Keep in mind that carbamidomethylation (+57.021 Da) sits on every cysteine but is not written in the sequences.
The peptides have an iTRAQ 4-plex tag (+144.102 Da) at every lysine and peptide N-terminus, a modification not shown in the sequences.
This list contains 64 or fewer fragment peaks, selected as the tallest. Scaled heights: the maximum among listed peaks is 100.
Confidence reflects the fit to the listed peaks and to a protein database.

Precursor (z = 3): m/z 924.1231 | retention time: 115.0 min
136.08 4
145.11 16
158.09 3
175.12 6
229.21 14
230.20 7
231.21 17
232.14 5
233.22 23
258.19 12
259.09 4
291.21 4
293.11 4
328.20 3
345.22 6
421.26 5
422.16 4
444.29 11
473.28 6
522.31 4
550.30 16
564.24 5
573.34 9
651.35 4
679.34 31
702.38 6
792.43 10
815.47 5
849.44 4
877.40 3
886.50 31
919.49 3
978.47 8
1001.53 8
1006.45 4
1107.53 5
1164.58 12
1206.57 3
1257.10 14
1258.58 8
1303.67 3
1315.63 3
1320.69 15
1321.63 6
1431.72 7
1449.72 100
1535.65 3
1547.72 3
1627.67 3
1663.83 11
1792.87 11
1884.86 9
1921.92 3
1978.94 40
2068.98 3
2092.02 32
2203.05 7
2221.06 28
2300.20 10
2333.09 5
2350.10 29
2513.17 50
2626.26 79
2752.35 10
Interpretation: LYEEIGEEVDERYDAIEEVLGR, firm
Modifications: only the fixed ones
Bonds covered: 20 of 21
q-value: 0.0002
Measured neutral mass: 2769.347 Da
Stretches of unproven order: V9-D10
Peak labels: 175.12 = y1 | 232.14 = y2 | 345.22 = y3 | 444.29 = y4 | 573.34 = y5 | 702.38 = y6 | 815.47 = y7 | 886.50 = y8 | 1001.53 = y9 | 1164.58 = y10 | 1320.69 = y11 | 1449.72 = y12 | 1663.83 = y14 | 1792.87 = y15 | 1921.92 = y16 | 1978.94 = y17 | 2092.02 = y18 | 2221.06 = y19 | 2350.10 = y20 | 2513.17 = y21 | 258.19 = b1 | 421.26 = b2 | 550.30 = b3 | 679.34 = b4 | 792.43 = b5 | 849.44 = b6 | 1107.53 = b8 | 1321.63 = b10 | 1884.86 = b14 | 2068.98 = b16 | 158.09 = y1-NH3 | 328.20 = y3-NH3 | 1303.67 = y11-NH3 | 1431.72 = y12-H2O | 2203.05 = y19-H2O | 2333.09 = y20-NH3 | 230.20 = a1 | 522.31 = a3 | 651.35 = a4 | 259.09 = internal EE | 293.11 = internal YE | 422.16 = internal YEE | 564.24 = internal DERY | 136.08 = imm Y | 145.11 = whole tag

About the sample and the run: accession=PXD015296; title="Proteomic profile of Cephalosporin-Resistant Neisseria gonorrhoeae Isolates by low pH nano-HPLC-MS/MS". Source organism: Neisseria gonorrhoeae. The study compares the whole-cell proteomes of three extended-spectrum cephalosporin-resistant Neisseria gonorrhoeae clinical isolates with the susceptible reference strain ATCC 49226 to explore resistance mechanisms. All four strains were labelled with iTRAQ 4plex, mixed, and fractionated by high-pH reversed-phase chromatography before low-pH nano-LC-MS/MS. The sample: material: cells; medium: GC agar; time: 20 h growth; extract: whole-cell lysate, tryptic peptides; itraq channels: reference strain ATCC 49226 (114) and three cephalosporin-resistant clinical isolates (115, 116, 117). Protein digestion was performed with trypsin. These spectra were measured on Q Exactive.